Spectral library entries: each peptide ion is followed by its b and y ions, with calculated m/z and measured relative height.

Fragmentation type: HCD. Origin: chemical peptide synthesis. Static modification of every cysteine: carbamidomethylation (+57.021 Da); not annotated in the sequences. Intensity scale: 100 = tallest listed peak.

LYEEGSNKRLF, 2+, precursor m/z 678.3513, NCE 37
1) 166.086,24 (y1)
2) 277.155,36 (b2)
3) 339.208,7 (y5(2+))
4) 411.235,7 (y7(2+))
5) 435.271,18 (y3)
6) 540.278,13 (y9(2+))
7) 563.366,13 (y4)
8) 621.809,18 (y10(2+))
9) 677.409,11 (y5)
10) 764.441,16 (y6)
11) 821.463,87 (y7)
12) 950.505,73 (y8)
13) 1079.548,100 (y9)
14) 1242.611,16 (y10)

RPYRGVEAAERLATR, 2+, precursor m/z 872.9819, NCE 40
1) 175.119,39 (y1)
2) 254.161,7 (b2)
3) 276.167,4 (y2)
4) 347.204,6 (y3)
5) 417.224,9 (b3)
6) 460.288,24 (y4)
7) 565.291,7 (b10(2+))
8) 573.326,4 (b4)
9) 616.389,12 (y5)
10) 643.342,8 (b11(2+))
11) 699.884,4 (b12(2+))
12) 735.402,11 (b13(2+))
13) 785.926,36 (b14(2+))
14) 794.931,100 (y14(2+))
15) 858.458,8 (b7)
16) 887.506,11 (y8)
17) 1000.532,4 (b9)
18) 1016.548,9 (y9)
19) 1129.575,8 (b10)
20) 1172.638,9 (y11)

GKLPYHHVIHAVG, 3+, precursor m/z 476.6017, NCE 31
1) 175.108,23 (y2)
2) 186.124,100 (b2)
3) 246.145,6 (y3)
4) 280.166,1 (b5(2+))
5) 299.208,52 (b3)
6) 348.695,5 (b6(2+))
7) 366.711,12 (y7(2+))
8) 383.204,21 (y4)
9) 396.261,2 (b4)
10) 417.224,4 (b7(2+))
11) 435.241,21 (y8(2+))
12) 466.759,11 (b8(2+))
13) 496.288,9 (y5)
14) 516.772,9 (y9(2+))
15) 523.301,20 (b9(2+))
16) 559.324,6 (b5)
17) 565.299,86 (y10(2+))
18) 591.830,59 (b10(2+))
19) 595.356,7 (y6)
20) 621.841,41 (y11(2+))
21) 627.349,31 (b11(2+))
22) 696.383,8 (b6)
23) 732.415,14 (y7)
24) 833.442,2 (b7)
25) 869.474,7 (y8)
26) 932.510,3 (b8)
27) 1032.537,3 (y9)
28) 1045.594,6 (b9)

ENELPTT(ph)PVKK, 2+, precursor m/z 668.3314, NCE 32
1) 147.113,7 (y1)
2) 244.093,18 (b2)
3) 275.208,5 (y2)
4) 373.135,47 (b3)
5) 425.725,13 (y7(2+))
6) 471.329,27 (y4)
7) 482.267,5 (y8(2+))
8) 486.219,5 (b4)
9) 652.343,2 (y5)
10) 850.443,100 (y7)
11) 963.527,11 (y8)

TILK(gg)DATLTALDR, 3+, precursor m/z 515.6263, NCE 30
1) 175.119,18 (y1)
2) 215.139,47 (b2)
3) 288.161,6 (y5(2+))
4) 290.146,8 (y2)
5) 328.223,3 (b3)
6) 344.703,1 (y6(2+))
7) 403.230,33 (y3)
8) 474.267,52 (y4)
9) 570.361,2 (b4)
10) 571.824,1 (b10(2+))
11) 575.315,100 (y5)
12) 609.328,19 (y10(2+))
13) 628.366,2 (b11(2+))
14) 665.870,35 (y11(2+))
15) 685.388,2 (b5)
16) 688.399,27 (y6)
17) 756.425,9 (b6)
18) 789.446,12 (y7)
19) 857.473,10 (b7)
20) 860.484,10 (y8)
21) 970.557,2 (b8)
22) 975.511,28 (y9)

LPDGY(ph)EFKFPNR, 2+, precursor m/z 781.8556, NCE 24
1) 175.119,5 (y1)
2) 211.144,4 (b2)
3) 326.171,6 (b3)
4) 386.215,42 (y3)
5) 533.283,30 (y4)
6) 619.274,27 (y9(2+))
7) 626.222,3 (b5)
8) 661.378,11 (y5)
9) 676.787,34 (y10(2+))
10) 725.314,100 (y11(2+))
11) 755.265,5 (b6)
12) 808.446,8 (y6)
13) 902.333,8 (b7)
14) 937.489,5 (y7)
15) 1030.428,20 (b8)
16) 1177.497,19 (b9)
17) 1180.519,1 (y8)
18) 1237.540,7 (y9)
19) 1352.567,10 (y10)
20) 1388.592,1 (b11)
21) 1449.620,1 (y11)